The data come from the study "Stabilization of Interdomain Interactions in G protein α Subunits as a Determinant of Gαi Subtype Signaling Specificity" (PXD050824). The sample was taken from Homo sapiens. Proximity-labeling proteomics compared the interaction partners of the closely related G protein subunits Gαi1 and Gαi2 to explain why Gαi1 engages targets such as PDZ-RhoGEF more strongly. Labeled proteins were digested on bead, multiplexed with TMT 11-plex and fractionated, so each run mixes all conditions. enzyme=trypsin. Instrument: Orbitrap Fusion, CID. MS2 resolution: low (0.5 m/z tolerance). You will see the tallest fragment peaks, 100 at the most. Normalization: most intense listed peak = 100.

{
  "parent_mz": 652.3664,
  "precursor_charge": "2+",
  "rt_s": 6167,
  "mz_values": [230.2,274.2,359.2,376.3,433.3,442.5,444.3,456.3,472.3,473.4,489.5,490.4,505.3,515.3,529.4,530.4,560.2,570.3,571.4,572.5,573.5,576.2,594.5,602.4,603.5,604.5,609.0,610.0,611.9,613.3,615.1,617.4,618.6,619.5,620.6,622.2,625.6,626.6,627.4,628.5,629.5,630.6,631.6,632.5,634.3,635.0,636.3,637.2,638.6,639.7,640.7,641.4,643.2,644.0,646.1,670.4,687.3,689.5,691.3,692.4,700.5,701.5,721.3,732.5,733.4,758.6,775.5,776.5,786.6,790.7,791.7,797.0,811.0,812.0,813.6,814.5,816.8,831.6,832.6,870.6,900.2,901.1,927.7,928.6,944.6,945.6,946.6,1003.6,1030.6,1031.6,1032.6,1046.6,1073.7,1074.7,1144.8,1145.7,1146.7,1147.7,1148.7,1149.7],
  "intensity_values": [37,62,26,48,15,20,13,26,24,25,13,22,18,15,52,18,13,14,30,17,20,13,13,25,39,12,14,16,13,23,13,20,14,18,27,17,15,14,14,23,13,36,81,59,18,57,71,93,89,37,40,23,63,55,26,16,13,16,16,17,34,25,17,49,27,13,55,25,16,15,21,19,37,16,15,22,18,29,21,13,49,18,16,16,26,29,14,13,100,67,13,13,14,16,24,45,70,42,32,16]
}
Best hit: [TMT6plex]-AIDATLMSPR
Match probability: 0.90
Other possibilities: n/a
Mods: a TMT 6/10/11-plex tag on the N-terminus
Theoretical neutral mass: 1302.7169 Da
Precursor error: +1.1 ppm
Intensity explained: 15%
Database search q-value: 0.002
Observed mass: 1302.718 Da
Stretches of unproven order: I2-D3, A4-T5, S8-R10
Assignments: 359.2 -> y3, 490.4 -> y4, 603.5 -> y5, 775.5 -> y7, 1003.6 -> y9, 529.4 -> b3, 814.5 -> b6, 945.6 -> b7, 472.3 -> y4-H2O, 643.2 -> precursor-H2O++, 530.4 -> b3 iso1, 604.5 -> y5 iso1, 776.5 -> y7 iso1, 946.6 -> b7 iso1